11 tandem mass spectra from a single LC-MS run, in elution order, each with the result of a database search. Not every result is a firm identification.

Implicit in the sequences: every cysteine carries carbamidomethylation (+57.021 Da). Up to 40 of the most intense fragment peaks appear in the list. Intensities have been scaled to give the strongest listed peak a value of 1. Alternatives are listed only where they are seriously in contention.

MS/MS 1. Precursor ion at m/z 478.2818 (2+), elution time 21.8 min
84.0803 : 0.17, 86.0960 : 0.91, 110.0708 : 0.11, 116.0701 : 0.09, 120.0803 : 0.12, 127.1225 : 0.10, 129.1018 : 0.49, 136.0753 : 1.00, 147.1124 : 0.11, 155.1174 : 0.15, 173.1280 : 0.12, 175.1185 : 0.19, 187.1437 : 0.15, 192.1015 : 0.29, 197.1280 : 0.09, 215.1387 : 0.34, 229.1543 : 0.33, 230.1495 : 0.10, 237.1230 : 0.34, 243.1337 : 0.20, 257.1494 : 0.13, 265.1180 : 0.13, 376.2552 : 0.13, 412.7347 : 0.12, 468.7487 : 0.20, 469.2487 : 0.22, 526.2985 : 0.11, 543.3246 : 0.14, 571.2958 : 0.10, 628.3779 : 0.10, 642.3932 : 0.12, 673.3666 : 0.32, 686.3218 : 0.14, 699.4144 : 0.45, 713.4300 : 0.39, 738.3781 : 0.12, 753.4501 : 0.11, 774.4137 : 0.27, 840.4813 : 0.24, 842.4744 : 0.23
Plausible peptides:
  LEAVE[Methyl]RPK	0.85
Cleavages seen: 5 of 7; Order not shown by the fragments: E5-P7
Peak annotations:
84.0803 : 0.17 imm(K-NH3), 86.0960 : 0.91 imm(L/I), 110.0708 : 0.11 ?, 116.0701 : 0.09 ?, 120.0803 : 0.12 ?, 127.1225 : 0.10 ?, 129.1018 : 0.49 y1-H2O, 136.0753 : 1.00 ?, 147.1124 : 0.11 y1, 155.1174 : 0.15 ?, 173.1280 : 0.12 ?, 175.1185 : 0.19 ?, 187.1437 : 0.15 ?, 192.1015 : 0.29 ?, 197.1280 : 0.09 ?, 215.1387 : 0.34 a2, 229.1543 : 0.33 ?, 230.1495 : 0.10 ?, 237.1230 : 0.34 ?, 243.1337 : 0.20 b2, 257.1494 : 0.13 ?, 265.1180 : 0.13 ?, 376.2552 : 0.13 ?, 412.7347 : 0.12 y7-H2O^2, 468.7487 : 0.20 ?, 469.2487 : 0.22 ?, 526.2985 : 0.11 y4-NH3, 543.3246 : 0.14 y4, 571.2958 : 0.10 ?, 628.3779 : 0.10 ?, 642.3932 : 0.12 y5, 673.3666 : 0.32 ?, 686.3218 : 0.14 ?, 699.4144 : 0.45 ?, 713.4300 : 0.39 y6, 738.3781 : 0.12 ?, 753.4501 : 0.11 ?, 774.4137 : 0.27 ?, 840.4813 : 0.24 ?, 842.4744 : 0.23 y7

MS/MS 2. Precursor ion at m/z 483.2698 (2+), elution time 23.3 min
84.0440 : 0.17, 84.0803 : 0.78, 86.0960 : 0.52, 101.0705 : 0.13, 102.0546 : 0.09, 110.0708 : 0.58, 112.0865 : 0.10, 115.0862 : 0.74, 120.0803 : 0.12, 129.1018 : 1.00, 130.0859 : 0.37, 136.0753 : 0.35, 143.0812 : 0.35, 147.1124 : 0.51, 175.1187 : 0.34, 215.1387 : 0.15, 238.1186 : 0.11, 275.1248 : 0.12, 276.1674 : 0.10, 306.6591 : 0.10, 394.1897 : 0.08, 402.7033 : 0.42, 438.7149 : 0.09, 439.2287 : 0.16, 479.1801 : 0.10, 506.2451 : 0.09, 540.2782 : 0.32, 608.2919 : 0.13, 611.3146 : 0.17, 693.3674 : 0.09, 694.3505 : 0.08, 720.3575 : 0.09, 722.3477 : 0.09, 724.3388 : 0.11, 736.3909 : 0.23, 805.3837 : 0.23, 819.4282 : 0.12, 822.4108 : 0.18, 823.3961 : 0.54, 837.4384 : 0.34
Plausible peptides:
  KTVM[Dioxidation]DLVK	0.90
Cleavages seen: 4 of 7; Order not shown by the fragments: V3-L6
Peak annotations:
84.0440 : 0.17 ?, 84.0803 : 0.78 imm(K-NH3), 86.0960 : 0.52 imm(L/I), 101.0705 : 0.13 ?, 102.0546 : 0.09 ?, 110.0708 : 0.58 ?, 112.0865 : 0.10 ?, 115.0862 : 0.74 ?, 120.0803 : 0.12 ?, 129.1018 : 1.00 y1-H2O, 130.0859 : 0.37 y1-NH3, 136.0753 : 0.35 ?, 143.0812 : 0.35 ?, 147.1124 : 0.51 y1, 175.1187 : 0.34 ?, 215.1387 : 0.15 ?, 238.1186 : 0.11 ?, 275.1248 : 0.12 ?, 276.1674 : 0.10 ?, 306.6591 : 0.10 ?, 394.1897 : 0.08 ?, 402.7033 : 0.42 ?, 438.7149 : 0.09 ?, 439.2287 : 0.16 ?, 479.1801 : 0.10 internal-TVM[Dioxidation]D, 506.2451 : 0.09 ?, 540.2782 : 0.32 ?, 608.2919 : 0.13 ?, 611.3146 : 0.17 ?, 693.3674 : 0.09 ?, 694.3505 : 0.08 ?, 720.3575 : 0.09 b6, 722.3477 : 0.09 ?, 724.3388 : 0.11 ?, 736.3909 : 0.23 y6, 805.3837 : 0.23 ?, 819.4282 : 0.12 b7, 822.4108 : 0.18 ?, 823.3961 : 0.54 ?, 837.4384 : 0.34 y7

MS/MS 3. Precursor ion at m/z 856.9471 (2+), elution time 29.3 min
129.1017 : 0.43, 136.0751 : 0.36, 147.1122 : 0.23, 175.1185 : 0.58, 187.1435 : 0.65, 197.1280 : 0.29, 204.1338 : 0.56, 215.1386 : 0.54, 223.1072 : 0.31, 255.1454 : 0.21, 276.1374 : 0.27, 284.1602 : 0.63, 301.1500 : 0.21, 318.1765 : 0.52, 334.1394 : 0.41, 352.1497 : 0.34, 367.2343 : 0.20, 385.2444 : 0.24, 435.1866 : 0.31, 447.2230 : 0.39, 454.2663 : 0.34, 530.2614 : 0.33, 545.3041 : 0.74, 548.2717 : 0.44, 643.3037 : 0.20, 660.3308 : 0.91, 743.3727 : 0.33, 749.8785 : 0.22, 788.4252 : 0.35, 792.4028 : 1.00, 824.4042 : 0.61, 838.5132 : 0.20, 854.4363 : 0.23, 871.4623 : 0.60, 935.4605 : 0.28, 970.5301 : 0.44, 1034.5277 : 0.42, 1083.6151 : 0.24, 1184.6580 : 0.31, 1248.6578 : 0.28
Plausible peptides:
  ITSYTLVM[Oxidation]KN[Deamidated]NLNGK	0.95
Cleavages seen: 10 of 14; Order not shown by the fragments: I1-T2, S3-Y4, T5-L6, N11-L12
Peak annotations:
129.1017 : 0.43 y1-H2O, 136.0751 : 0.36 imm(Y), 147.1122 : 0.23 y1, 175.1185 : 0.58 ?, 187.1435 : 0.65 a2, 197.1280 : 0.29 b2-H2O, 204.1338 : 0.56 y2, 215.1386 : 0.54 b2, 223.1072 : 0.31 ?, 255.1454 : 0.21 ?, 276.1374 : 0.27 internal-M[Oxidation]K, 284.1602 : 0.63 b3-H2O, 301.1500 : 0.21 y3-NH3, 318.1765 : 0.52 y3, 334.1394 : 0.41 internal-TSY-H2O, 352.1497 : 0.34 internal-TSY, 367.2343 : 0.20 ?, 385.2444 : 0.24 ?, 435.1866 : 0.31 ?, 447.2230 : 0.39 b4-H2O, 454.2663 : 0.34 ?, 530.2614 : 0.33 ?, 545.3041 : 0.74 y5, 548.2717 : 0.44 b5-H2O, 643.3037 : 0.20 y6-NH3, 660.3308 : 0.91 y6, 743.3727 : 0.33 ?, 749.8785 : 0.22 y13^2, 788.4252 : 0.35 y7, 792.4028 : 1.00 ?, 824.4042 : 0.61 ?, 838.5132 : 0.20 ?, 854.4363 : 0.23 ?, 871.4623 : 0.60 y8-CH4SO, 935.4605 : 0.28 y8, 970.5301 : 0.44 y9-CH4SO, 1034.5277 : 0.42 y9, 1083.6151 : 0.24 y10-CH4SO, 1184.6580 : 0.31 y11-CH4SO, 1248.6578 : 0.28 y11

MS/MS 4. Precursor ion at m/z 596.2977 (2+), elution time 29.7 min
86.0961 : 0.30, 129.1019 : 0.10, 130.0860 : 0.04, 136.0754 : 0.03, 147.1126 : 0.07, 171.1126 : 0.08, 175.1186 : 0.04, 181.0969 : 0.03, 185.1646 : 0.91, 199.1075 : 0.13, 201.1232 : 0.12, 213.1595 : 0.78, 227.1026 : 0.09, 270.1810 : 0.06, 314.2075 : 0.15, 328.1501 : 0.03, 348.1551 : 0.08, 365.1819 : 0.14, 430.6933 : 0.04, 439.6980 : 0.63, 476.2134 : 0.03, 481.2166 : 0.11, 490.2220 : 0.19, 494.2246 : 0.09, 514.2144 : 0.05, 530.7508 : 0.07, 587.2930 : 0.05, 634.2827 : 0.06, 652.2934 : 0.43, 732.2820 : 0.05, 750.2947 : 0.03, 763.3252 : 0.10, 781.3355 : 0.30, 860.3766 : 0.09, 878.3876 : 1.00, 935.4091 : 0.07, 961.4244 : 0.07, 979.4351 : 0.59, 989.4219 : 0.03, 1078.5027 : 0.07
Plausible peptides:
  IVTPEGTEW[Dioxidation]K	0.90
Cleavages seen: 8 of 9; Order not shown by the fragments: G6-T7
Peak annotations:
86.0961 : 0.30 imm(L/I), 129.1019 : 0.10 y1-H2O, 130.0860 : 0.04 y1-NH3, 136.0754 : 0.03 ?, 147.1126 : 0.07 y1, 171.1126 : 0.08 internal-TP-CO, 175.1186 : 0.04 ?, 181.0969 : 0.03 internal-TP-H2O, 185.1646 : 0.91 a2, 199.1075 : 0.13 internal-TP, 201.1232 : 0.12 internal-VT, 213.1595 : 0.78 b2, 227.1026 : 0.09 internal-PE, 270.1810 : 0.06 ?, 314.2075 : 0.15 b3, 328.1501 : 0.03 internal-TPE, 348.1551 : 0.08 y2-NH3, 365.1819 : 0.14 y2, 430.6933 : 0.04 y7-H2O^2, 439.6980 : 0.63 y7^2, 476.2134 : 0.03 y3-H2O, 481.2166 : 0.11 y8-H2O^2, 490.2220 : 0.19 y8^2, 494.2246 : 0.09 y3, 514.2144 : 0.05 internal-PEGTE, 530.7508 : 0.07 y9-H2O^2, 587.2930 : 0.05 precursor-H2O^2, 634.2827 : 0.06 y5-H2O, 652.2934 : 0.43 y5, 732.2820 : 0.05 internal-PEGTEW[Dioxidation], 750.2947 : 0.03 ?, 763.3252 : 0.10 y6-H2O, 781.3355 : 0.30 y6, 860.3766 : 0.09 y7-H2O, 878.3876 : 1.00 y7, 935.4091 : 0.07 ?, 961.4244 : 0.07 y8-H2O, 979.4351 : 0.59 y8, 989.4219 : 0.03 ?, 1078.5027 : 0.07 y9

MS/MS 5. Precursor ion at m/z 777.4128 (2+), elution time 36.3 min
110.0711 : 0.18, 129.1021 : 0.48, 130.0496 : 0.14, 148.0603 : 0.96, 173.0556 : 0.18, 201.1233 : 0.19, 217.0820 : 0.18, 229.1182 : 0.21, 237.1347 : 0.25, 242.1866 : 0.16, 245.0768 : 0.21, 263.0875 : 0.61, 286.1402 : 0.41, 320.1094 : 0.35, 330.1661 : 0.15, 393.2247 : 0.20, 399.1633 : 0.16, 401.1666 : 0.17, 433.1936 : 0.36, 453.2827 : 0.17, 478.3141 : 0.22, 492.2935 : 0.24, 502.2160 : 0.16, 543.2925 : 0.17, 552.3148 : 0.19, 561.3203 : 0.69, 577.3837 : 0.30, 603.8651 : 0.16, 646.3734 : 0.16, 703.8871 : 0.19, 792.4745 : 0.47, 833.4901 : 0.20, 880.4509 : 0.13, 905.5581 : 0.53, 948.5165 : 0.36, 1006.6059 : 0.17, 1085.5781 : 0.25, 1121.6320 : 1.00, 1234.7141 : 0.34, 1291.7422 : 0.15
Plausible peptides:
  IKVHVGSALTDLGDE	0.99
Cleavages seen: 10 of 14; Specificity: one end was not made by the enzyme; Order not shown by the fragments: I1-K2, V3-H4, G6-A8
Peak annotations:
110.0711 : 0.18 imm(H), 129.1021 : 0.48 ?, 130.0496 : 0.14 y1-H2O, 148.0603 : 0.96 y1, 173.0556 : 0.18 internal-GD, 201.1233 : 0.19 internal-DL-CO, 217.0820 : 0.18 internal-TD, 229.1182 : 0.21 internal-DL, 237.1347 : 0.25 internal-VH, 242.1866 : 0.16 b2, 245.0768 : 0.21 y2-H2O, 263.0875 : 0.61 y2, 286.1402 : 0.41 internal-DLG, 320.1094 : 0.35 y3, 330.1661 : 0.15 internal-LTD, 393.2247 : 0.20 internal-VHVG, 399.1633 : 0.16 ?, 401.1666 : 0.17 internal-DLGD, 433.1936 : 0.36 y4, 453.2827 : 0.17 b9^2, 478.3141 : 0.22 b4, 492.2935 : 0.24 ?, 502.2160 : 0.16 ?, 543.2925 : 0.17 ?, 552.3148 : 0.19 b11-H2O^2, 561.3203 : 0.69 b11^2, 577.3837 : 0.30 b5, 603.8651 : 0.16 ?, 646.3734 : 0.16 b13^2, 703.8871 : 0.19 b14^2, 792.4745 : 0.47 b8, 833.4901 : 0.20 ?, 880.4509 : 0.13 ?, 905.5581 : 0.53 b9, 948.5165 : 0.36 ?, 1006.6059 : 0.17 b10, 1085.5781 : 0.25 ?, 1121.6320 : 1.00 b11, 1234.7141 : 0.34 b12, 1291.7422 : 0.15 b13

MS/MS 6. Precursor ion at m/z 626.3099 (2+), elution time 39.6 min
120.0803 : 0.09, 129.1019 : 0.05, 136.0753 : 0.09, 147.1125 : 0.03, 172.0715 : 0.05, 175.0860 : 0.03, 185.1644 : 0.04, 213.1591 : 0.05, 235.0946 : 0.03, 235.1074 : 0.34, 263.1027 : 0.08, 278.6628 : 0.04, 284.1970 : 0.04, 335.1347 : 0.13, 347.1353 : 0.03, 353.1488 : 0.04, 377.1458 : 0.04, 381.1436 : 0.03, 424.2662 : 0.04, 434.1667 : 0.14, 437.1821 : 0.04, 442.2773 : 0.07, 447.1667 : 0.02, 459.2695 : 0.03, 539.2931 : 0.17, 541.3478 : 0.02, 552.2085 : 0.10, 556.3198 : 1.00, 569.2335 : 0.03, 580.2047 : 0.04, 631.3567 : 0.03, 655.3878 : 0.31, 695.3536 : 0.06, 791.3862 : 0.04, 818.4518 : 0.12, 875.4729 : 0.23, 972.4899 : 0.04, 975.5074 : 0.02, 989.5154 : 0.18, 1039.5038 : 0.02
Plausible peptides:
  DFNGYVPGIRN	0.99
Cleavages seen: 6 of 10; Specificity: one end was not made by the enzyme; Order not shown by the fragments: D1-F2, G8-N11
Peak annotations:
120.0803 : 0.09 imm(F), 129.1019 : 0.05 ?, 136.0753 : 0.09 imm(Y), 147.1125 : 0.03 ?, 172.0715 : 0.05 internal-NG, 175.0860 : 0.03 ?, 185.1644 : 0.04 ?, 213.1591 : 0.05 ?, 235.0946 : 0.03 ?, 235.1074 : 0.34 a2, 263.1027 : 0.08 b2, 278.6628 : 0.04 y5^2, 284.1970 : 0.04 ?, 335.1347 : 0.13 internal-NGY, 347.1353 : 0.03 ?, 353.1488 : 0.04 ?, 377.1458 : 0.04 b3, 381.1436 : 0.03 ?, 424.2662 : 0.04 internal-PGIR, 434.1667 : 0.14 b4, 437.1821 : 0.04 ?, 442.2773 : 0.07 ?, 447.1667 : 0.02 ?, 459.2695 : 0.03 y4, 539.2931 : 0.17 y5-NH3, 541.3478 : 0.02 ?, 552.2085 : 0.10 ?, 556.3198 : 1.00 y5, 569.2335 : 0.03 ?, 580.2047 : 0.04 b5-NH3, 631.3567 : 0.03 ?, 655.3878 : 0.31 y6, 695.3536 : 0.06 ?, 791.3862 : 0.04 ?, 818.4518 : 0.12 y7, 875.4729 : 0.23 y8, 972.4899 : 0.04 y9-NH3, 975.5074 : 0.02 ?, 989.5154 : 0.18 y9, 1039.5038 : 0.02 ?

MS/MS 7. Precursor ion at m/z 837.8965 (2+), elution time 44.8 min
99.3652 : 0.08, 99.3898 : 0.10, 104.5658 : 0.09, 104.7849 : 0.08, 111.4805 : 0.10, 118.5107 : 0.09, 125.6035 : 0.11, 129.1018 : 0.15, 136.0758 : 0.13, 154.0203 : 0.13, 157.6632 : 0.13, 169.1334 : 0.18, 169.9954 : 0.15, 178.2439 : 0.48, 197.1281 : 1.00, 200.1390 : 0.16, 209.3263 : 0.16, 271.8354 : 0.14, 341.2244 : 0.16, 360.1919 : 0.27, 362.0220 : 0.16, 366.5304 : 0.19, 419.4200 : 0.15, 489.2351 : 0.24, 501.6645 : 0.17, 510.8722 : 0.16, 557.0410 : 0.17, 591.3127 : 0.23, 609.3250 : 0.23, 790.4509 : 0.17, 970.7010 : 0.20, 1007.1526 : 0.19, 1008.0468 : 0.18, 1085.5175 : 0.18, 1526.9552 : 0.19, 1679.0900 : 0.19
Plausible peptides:
  [Delta:H(2)C(2)]-IGYETCAYM[Oxidation]GLNLK	0.40
Peak annotations:
99.3652 : 0.08 ?, 99.3898 : 0.10 ?, 104.5658 : 0.09 ?, 104.7849 : 0.08 ?, 111.4805 : 0.10 ?, 118.5107 : 0.09 ?, 125.6035 : 0.11 ?, 129.1018 : 0.15 y1-H2O, 136.0758 : 0.13 imm(Y), 154.0203 : 0.13 ?, 157.6632 : 0.13 ?, 169.1334 : 0.18 a2, 169.9954 : 0.15 ?, 178.2439 : 0.48 ?, 197.1281 : 1.00 b2, 200.1390 : 0.16 ?, 209.3263 : 0.16 ?, 271.8354 : 0.14 ?, 341.2244 : 0.16 ?, 360.1919 : 0.27 b3, 362.0220 : 0.16 ?, 366.5304 : 0.19 ?, 419.4200 : 0.15 ?, 489.2351 : 0.24 b4, 501.6645 : 0.17 ?, 510.8722 : 0.16 ?, 557.0410 : 0.17 ?, 591.3127 : 0.23 ?, 609.3250 : 0.23 ?, 790.4509 : 0.17 y7-CH4SO, 970.7010 : 0.20 ?, 1007.1526 : 0.19 ?, 1008.0468 : 0.18 ?, 1085.5175 : 0.18 y9, 1526.9552 : 0.19 ?, 1679.0900 : 0.19 ?

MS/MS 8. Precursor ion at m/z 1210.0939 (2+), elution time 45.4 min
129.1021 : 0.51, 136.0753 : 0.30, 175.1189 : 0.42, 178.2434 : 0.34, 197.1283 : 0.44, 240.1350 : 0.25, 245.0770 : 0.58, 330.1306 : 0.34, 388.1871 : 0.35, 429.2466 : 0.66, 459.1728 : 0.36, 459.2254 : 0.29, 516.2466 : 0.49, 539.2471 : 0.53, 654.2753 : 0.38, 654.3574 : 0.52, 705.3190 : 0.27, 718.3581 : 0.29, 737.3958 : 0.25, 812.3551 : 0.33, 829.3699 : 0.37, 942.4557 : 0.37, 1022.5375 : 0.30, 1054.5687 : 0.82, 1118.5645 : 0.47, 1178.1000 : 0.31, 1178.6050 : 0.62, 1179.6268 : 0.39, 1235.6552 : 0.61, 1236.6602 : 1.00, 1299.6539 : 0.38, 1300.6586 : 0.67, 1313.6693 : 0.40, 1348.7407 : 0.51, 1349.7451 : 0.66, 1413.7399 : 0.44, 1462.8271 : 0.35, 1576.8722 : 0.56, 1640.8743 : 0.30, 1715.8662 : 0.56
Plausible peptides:
  DVDEQKNIIGGVWIMPIEGM[Oxidation]R at M+3	0.55
  DVDEQKNIIGGVWIM[Oxidation]PIEGMR at M+3	0.05
The fragments leave the site open.
Peak annotations (top candidate):
129.1021 : 0.51 ?, 136.0753 : 0.30 ?, 175.1189 : 0.42 y1, 178.2434 : 0.34 ?, 197.1283 : 0.44 ?, 240.1350 : 0.25 ?, 245.0770 : 0.58 ?, 330.1306 : 0.34 b3, 388.1871 : 0.35 ?, 429.2466 : 0.66 ?, 459.1728 : 0.36 b4, 459.2254 : 0.29 ?, 516.2466 : 0.49 ?, 539.2471 : 0.53 ?, 654.2753 : 0.38 ?, 654.3574 : 0.52 y6-CH4SO, 705.3190 : 0.27 ?, 718.3581 : 0.29 y6, 737.3958 : 0.25 ?, 812.3551 : 0.33 ?, 829.3699 : 0.37 b7, 942.4557 : 0.37 b8, 1022.5375 : 0.30 ?, 1054.5687 : 0.82 ?, 1118.5645 : 0.47 ?, 1178.1000 : 0.31 ?, 1178.6050 : 0.62 ?, 1179.6268 : 0.39 ?, 1235.6552 : 0.61 ?, 1236.6602 : 1.00 ?, 1299.6539 : 0.38 ?, 1300.6586 : 0.67 ?, 1313.6693 : 0.40 ?, 1348.7407 : 0.51 ?, 1349.7451 : 0.66 ?, 1413.7399 : 0.44 ?, 1462.8271 : 0.35 ?, 1576.8722 : 0.56 ?, 1640.8743 : 0.30 ?, 1715.8662 : 0.56 ?

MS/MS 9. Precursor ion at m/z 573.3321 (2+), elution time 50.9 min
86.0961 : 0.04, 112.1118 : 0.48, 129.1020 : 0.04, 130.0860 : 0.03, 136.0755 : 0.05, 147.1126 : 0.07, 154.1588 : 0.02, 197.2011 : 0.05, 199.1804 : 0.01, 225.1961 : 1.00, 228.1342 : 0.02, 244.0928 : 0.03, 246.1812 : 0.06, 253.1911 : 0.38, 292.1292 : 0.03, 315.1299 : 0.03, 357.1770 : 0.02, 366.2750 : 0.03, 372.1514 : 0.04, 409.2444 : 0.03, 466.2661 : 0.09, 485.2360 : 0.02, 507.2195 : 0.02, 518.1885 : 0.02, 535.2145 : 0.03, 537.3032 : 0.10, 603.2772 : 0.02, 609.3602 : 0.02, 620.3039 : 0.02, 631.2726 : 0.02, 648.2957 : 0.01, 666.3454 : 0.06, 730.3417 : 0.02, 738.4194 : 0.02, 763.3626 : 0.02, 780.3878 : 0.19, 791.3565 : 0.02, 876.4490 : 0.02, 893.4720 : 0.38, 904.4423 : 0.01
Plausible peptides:
  [Delta:H(2)C(2)]-LLLNEAGYVK	0.80
Peak annotations:
86.0961 : 0.04 imm(L/I), 112.1118 : 0.48 a1, 129.1020 : 0.04 y1-H2O, 130.0860 : 0.03 y1-NH3, 136.0755 : 0.05 imm(Y), 147.1126 : 0.07 y1, 154.1588 : 0.02 ?, 197.2011 : 0.05 ?, 199.1804 : 0.01 ?, 225.1961 : 1.00 a2, 228.1342 : 0.02 internal-LN, 244.0928 : 0.03 internal-NE, 246.1812 : 0.06 y2, 253.1911 : 0.38 b2, 292.1292 : 0.03 internal-AGY, 315.1299 : 0.03 internal-NEA, 357.1770 : 0.02 internal-LNE, 366.2750 : 0.03 b3, 372.1514 : 0.04 internal-NEAG, 409.2444 : 0.03 y3, 466.2661 : 0.09 y4, 485.2360 : 0.02 ?, 507.2195 : 0.02 ?, 518.1885 : 0.02 ?, 535.2145 : 0.03 ?, 537.3032 : 0.10 y5, 603.2772 : 0.02 ?, 609.3602 : 0.02 b5, 620.3039 : 0.02 ?, 631.2726 : 0.02 ?, 648.2957 : 0.01 ?, 666.3454 : 0.06 y6, 730.3417 : 0.02 ?, 738.4194 : 0.02 ?, 763.3626 : 0.02 y7-NH3, 780.3878 : 0.19 y7, 791.3565 : 0.02 ?, 876.4490 : 0.02 y8-NH3, 893.4720 : 0.38 y8, 904.4423 : 0.01 ?

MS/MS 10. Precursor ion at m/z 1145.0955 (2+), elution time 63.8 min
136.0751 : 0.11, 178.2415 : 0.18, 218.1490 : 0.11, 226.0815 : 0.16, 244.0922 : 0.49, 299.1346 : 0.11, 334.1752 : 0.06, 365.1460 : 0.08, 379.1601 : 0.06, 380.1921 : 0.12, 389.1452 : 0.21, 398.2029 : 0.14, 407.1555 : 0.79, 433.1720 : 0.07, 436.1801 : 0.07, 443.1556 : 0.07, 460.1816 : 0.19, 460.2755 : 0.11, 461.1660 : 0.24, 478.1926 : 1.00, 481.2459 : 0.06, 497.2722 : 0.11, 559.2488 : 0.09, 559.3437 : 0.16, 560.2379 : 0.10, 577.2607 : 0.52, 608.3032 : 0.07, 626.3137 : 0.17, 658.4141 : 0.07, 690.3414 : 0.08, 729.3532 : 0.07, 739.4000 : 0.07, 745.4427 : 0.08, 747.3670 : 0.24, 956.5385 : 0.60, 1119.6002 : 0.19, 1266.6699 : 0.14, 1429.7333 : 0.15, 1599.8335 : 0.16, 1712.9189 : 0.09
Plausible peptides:
  [Acetyl]-SNYAVIGLYFYPNSVVEIAK	0.80
Peak annotations:
136.0751 : 0.11 imm(Y), 178.2415 : 0.18 ?, 218.1490 : 0.11 y2, 226.0815 : 0.16 b2-H2O, 244.0922 : 0.49 b2, 299.1346 : 0.11 internal-PNS, 334.1752 : 0.06 internal-YAV, 365.1460 : 0.08 ?, 379.1601 : 0.06 a3, 380.1921 : 0.12 ?, 389.1452 : 0.21 b3-H2O, 398.2029 : 0.14 internal-PNSV, 407.1555 : 0.79 b3, 433.1720 : 0.07 ?, 436.1801 : 0.07 ?, 443.1556 : 0.07 ?, 460.1816 : 0.19 b4-H2O, 460.2755 : 0.11 y4, 461.1660 : 0.24 b4-NH3, 478.1926 : 1.00 b4, 481.2459 : 0.06 internal-GLYF, 497.2722 : 0.11 internal-PNSVV, 559.2488 : 0.09 b5-H2O, 559.3437 : 0.16 y5, 560.2379 : 0.10 b5-NH3, 577.2607 : 0.52 b5, 608.3032 : 0.07 ?, 626.3137 : 0.17 internal-PNSVVE, 658.4141 : 0.07 y6, 690.3414 : 0.08 b6, 729.3532 : 0.07 b7-H2O, 739.4000 : 0.07 ?, 745.4427 : 0.08 y7, 747.3670 : 0.24 b7, 956.5385 : 0.60 y9, 1119.6002 : 0.19 y10, 1266.6699 : 0.14 y11, 1429.7333 : 0.15 y12, 1599.8335 : 0.16 y14, 1712.9189 : 0.09 y15

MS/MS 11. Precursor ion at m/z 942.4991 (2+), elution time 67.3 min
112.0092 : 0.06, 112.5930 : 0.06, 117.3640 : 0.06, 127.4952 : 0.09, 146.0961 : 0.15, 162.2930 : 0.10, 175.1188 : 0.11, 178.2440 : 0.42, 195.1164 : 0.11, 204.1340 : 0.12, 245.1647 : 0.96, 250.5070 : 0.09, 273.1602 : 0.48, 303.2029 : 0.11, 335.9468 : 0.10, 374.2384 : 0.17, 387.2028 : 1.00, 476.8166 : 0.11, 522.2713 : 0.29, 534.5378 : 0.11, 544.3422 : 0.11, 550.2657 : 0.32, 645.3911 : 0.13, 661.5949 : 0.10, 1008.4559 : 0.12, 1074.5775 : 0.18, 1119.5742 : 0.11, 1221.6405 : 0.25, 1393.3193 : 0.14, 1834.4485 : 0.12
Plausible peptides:
  [Delta:H(2)C(2)]-FVNYIFTNDVTGLAVGK	0.85
Cleavages seen: 10 of 16; Order not shown by the fragments: F1-V2, T7-V10, G12-L13, G16-K17
Peak annotations:
112.0092 : 0.06 ?, 112.5930 : 0.06 ?, 117.3640 : 0.06 ?, 127.4952 : 0.09 ?, 146.0961 : 0.15 a1, 162.2930 : 0.10 ?, 175.1188 : 0.11 ?, 178.2440 : 0.42 ?, 195.1164 : 0.11 ?, 204.1340 : 0.12 y2, 245.1647 : 0.96 a2, 250.5070 : 0.09 ?, 273.1602 : 0.48 b2, 303.2029 : 0.11 y3, 335.9468 : 0.10 ?, 374.2384 : 0.17 y4, 387.2028 : 1.00 b3, 476.8166 : 0.11 ?, 522.2713 : 0.29 a4, 534.5378 : 0.11 ?, 544.3422 : 0.11 y6, 550.2657 : 0.32 b4, 645.3911 : 0.13 y7, 661.5949 : 0.10 ?, 1008.4559 : 0.12 ?, 1074.5775 : 0.18 y11, 1119.5742 : 0.11 ?, 1221.6405 : 0.25 y12, 1393.3193 : 0.14 ?, 1834.4485 : 0.12 ?

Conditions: Sample organism: Prevotella intermedia ATCC 25611 = DSM 20706. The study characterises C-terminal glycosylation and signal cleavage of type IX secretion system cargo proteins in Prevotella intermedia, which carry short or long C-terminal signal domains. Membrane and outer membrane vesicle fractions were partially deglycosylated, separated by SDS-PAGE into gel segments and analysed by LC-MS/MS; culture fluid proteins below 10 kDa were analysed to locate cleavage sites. Proteolysis: trypsin. The data come from Orbitrap Fusion Lumos.